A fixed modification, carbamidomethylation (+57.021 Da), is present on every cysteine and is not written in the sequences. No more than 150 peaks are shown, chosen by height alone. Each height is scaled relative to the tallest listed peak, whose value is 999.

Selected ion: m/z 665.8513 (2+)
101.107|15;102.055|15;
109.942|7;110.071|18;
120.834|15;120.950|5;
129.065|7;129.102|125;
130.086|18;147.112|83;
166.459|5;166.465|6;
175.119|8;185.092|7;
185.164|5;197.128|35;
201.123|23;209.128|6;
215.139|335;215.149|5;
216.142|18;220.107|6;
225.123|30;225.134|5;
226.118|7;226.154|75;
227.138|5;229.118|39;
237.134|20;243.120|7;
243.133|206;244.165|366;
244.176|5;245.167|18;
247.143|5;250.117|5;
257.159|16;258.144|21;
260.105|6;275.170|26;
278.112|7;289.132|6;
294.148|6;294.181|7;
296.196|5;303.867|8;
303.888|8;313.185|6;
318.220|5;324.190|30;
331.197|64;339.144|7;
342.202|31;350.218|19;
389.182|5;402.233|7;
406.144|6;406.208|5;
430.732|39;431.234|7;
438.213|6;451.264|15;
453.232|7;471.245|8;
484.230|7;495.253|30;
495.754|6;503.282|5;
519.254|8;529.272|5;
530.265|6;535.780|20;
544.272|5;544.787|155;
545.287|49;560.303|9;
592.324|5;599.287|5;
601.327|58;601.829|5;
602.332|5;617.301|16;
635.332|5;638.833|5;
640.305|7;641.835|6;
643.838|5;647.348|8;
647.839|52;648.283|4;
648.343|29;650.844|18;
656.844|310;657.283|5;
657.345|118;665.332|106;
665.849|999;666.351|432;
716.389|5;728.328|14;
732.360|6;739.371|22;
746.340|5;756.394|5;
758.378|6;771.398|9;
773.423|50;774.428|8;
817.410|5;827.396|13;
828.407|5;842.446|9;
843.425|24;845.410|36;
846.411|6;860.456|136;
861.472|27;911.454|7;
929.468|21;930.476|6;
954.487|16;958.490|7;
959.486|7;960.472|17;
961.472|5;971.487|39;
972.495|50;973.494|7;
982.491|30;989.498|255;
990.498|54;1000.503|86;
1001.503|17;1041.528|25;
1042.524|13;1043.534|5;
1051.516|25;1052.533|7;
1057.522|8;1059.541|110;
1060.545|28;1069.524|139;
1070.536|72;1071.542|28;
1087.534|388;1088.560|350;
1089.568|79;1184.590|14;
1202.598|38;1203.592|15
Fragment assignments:
147.112	y1 +K
244.165	y2 +P
331.197	y3 +S
402.233	y4 +A
503.282	y5 +T
560.303	y6 +G
773.423	y8 +GR
860.456	y9 +S
430.732	y9 2+
989.498	y10 +E
495.253	y10 2+
1088.560	y11 +V
544.787	y11 2+
601.327	y12 2+ +I
243.133	b2 +EI
342.202	b3 +V
471.245	b4 +E
771.398	b7 +SGR
929.468	b9 +GT
1000.503	b10 +A
1087.534	b11 +S
544.272	b11 2+
1184.590	b12 +P
129.102	y1-H2O
130.086	y1-NH3
226.154	y2-H2O
227.138	y2-NH3
313.185	y3-H2O
756.394	y8-NH3
842.446	y9-H2O
843.425	y9-NH3
971.487	y10-H2O
535.780	y11-H2O 2+
592.324	y12-H2O 2+
225.123	b2-H2O
324.190	b3-H2O
453.232	b4-H2O
911.454	b9-H2O
982.491	b10-H2O
1069.524	b11-H2O
102.055	a1
215.139	a2
1059.541	a11
656.844	p-H2O 2+
665.849	p 2+
185.092	internal SP
201.123	internal VE-CO
229.118	internal VE
101.107	imm K
216.142	a2 isotope
245.167	y2 isotope
431.234	y9 2+ isotope
495.754	y10 2+ isotope
545.287	y11 2+ isotope
601.829	y12 2+ isotope
602.332	y12 2+ 2nd isotope
657.345	p-H2O 2+ isotope
666.351	p 2+ isotope
774.428	y8 isotope
930.476	b9 isotope
990.498	y10 isotope
1001.503	b10 isotope
1060.545	a11 isotope
1070.536	b11-H2O isotope
1071.542	b11-H2O 2nd isotope
1089.568	y11 isotope
ID: EIVESGRGTASPK - firm
Modified residues: none
Chemical formula: C55H95N17O21
Error: -0.6 ppm
Share of listed intensity explained: 84%
Protein match: Huntingtin-interacting protein 1 (HIP1, O00291)
Organism: Homo sapiens
Measured neutral mass: 1329.688 Da
Residues the ladder does not order: G6-R7

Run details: The specimen is from Homo sapiens. Experimental condition: material: right atrium biopsy; clinical group: mitral valve regurgitation; fraction: 11. The protein sample was treated with trypsin for digestion. Spectra from Q Exactive, fragmentation method HCD.